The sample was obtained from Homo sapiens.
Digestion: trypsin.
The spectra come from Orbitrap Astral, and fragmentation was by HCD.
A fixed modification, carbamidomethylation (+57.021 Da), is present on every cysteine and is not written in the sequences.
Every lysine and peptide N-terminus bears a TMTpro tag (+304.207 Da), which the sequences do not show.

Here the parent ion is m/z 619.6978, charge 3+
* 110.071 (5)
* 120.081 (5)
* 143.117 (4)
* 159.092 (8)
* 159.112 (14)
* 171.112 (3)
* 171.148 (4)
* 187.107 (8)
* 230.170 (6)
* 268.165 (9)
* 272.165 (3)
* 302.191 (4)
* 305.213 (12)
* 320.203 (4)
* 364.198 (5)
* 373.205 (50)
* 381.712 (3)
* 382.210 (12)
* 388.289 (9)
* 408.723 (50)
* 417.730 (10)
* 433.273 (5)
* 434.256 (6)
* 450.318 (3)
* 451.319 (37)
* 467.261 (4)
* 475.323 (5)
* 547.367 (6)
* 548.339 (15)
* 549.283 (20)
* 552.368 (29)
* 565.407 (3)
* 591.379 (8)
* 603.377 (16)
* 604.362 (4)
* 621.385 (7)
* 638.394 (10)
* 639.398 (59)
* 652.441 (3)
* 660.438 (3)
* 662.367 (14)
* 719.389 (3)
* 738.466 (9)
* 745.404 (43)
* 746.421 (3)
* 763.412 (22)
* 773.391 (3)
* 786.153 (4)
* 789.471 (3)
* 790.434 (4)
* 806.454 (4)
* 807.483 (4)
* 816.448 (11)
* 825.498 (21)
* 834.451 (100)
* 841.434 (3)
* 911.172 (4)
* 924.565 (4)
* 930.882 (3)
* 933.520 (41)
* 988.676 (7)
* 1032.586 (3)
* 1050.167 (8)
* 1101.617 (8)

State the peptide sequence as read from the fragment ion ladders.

From precursor m/z 619.6978 and charge 3+, the neutral mass comes to 1856.072 Da.

The y ladder begins at 19.018 (water plus a proton) and is read from the C-terminus:
y1 451.319: +432.301 = K(+304.21)
y2 552.368: +101.049 = T
y3 639.398: +87.030 = S
y4 738.466: +99.068 = V
y5 825.498: +87.032 = S
y6 924.565: +99.067 = V
Gap from the last y ion to MH+: 932.51 = a gap that this step does not resolve

b series (read from the N-terminus; start 1.007, a proton):
b1 434.256: +433.249 = E with the terminal +304.21
b2 549.283: +115.027 = D
b3 662.367: +113.084 = L/I
b4 763.412: +101.045 = T
b5 834.451: +71.039 = A
b6 933.520: +99.069 = V
b7 1032.586: +99.066 = V

Record: peptide EDLTAVVSVSTK, matched; mass 1856.075 Da, calculated. Telling L from I takes more than these masses.

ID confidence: high
Annotation: 143.117 int. AV-CO; 159.112 int. VS-CO; 171.112 int. AV; 187.107 int. VS; 305.213 cleaved tag; 320.203 y3^2; 373.205 int. VSVS; 434.256 b1; 451.319 y1; 549.283 b2; 552.368 y2; 621.385 y3-H2O; 639.398 y3; 662.367 b3; 738.466 y4; 745.404 b4-H2O; 763.412 b4; 806.454 a5; 807.483 y5-H2O; 816.448 b5-H2O; 825.498 y5; 834.451 b5; 924.565 y6; 933.520 b6; 1032.586 b7; 1101.617 b8-H2O